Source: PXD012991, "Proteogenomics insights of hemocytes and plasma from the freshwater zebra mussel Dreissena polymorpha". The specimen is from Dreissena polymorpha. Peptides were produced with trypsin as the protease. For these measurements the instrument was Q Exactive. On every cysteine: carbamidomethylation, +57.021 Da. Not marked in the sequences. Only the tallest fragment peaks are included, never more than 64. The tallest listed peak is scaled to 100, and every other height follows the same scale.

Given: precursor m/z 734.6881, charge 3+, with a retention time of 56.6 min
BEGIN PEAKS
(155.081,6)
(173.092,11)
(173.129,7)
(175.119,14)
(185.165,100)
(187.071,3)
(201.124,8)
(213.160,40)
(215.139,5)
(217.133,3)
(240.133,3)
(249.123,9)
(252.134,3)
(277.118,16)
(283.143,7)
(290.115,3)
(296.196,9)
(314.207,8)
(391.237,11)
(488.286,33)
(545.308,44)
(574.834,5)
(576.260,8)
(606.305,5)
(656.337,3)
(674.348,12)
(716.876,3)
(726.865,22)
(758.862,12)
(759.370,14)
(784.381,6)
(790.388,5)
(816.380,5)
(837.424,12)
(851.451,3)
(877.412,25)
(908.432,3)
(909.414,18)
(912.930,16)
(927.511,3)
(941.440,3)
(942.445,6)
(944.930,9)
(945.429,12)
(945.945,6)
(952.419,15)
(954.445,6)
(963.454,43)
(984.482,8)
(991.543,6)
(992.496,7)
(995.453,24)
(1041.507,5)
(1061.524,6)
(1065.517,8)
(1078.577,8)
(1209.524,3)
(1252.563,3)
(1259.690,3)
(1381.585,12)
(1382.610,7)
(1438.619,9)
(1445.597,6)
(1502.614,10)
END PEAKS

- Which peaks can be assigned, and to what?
  155.081 -> int GP, 173.092 -> int TA, 173.129 -> int VT-CO, 185.165 -> a2, 187.071 -> int GE, 201.124 -> int VT, 213.160 -> b2, 252.134 -> int GPP, 296.196 -> b3-H2O, 314.207 -> b3, 391.237 -> y3, 488.286 -> y4, 545.308 -> y5, 656.337 -> y6-H2O, 674.348 -> y6, 726.865 -> y12-CH4SO++, 758.862 -> y12++, 759.370 -> y12++ isotope, 784.381 -> y13-CH4SO++, 816.380 -> y13++, 877.412 -> y15-CH4SO++, 909.414 -> y15++, 912.930 -> y16-CH4SO++, 944.930 -> y16++, 945.429 -> y16++ isotope, 945.945 -> b17-H2O++, 963.454 -> y17-CH4SO++, 984.482 -> y8, 995.453 -> y17++

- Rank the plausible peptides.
  LVTAGEDM[Oxidation]RTQFYEGPPFK
Est. probability: 99%
Alternative assignments: none

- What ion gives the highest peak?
  Peak m/z 185.165 -> a2: the first 2 residues (LV), charge 1+, minus CO.

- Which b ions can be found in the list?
  b2 and b3.

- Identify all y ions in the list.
  y3, y4, y5, y6, y8, y12, y13, y15, y16 and y17.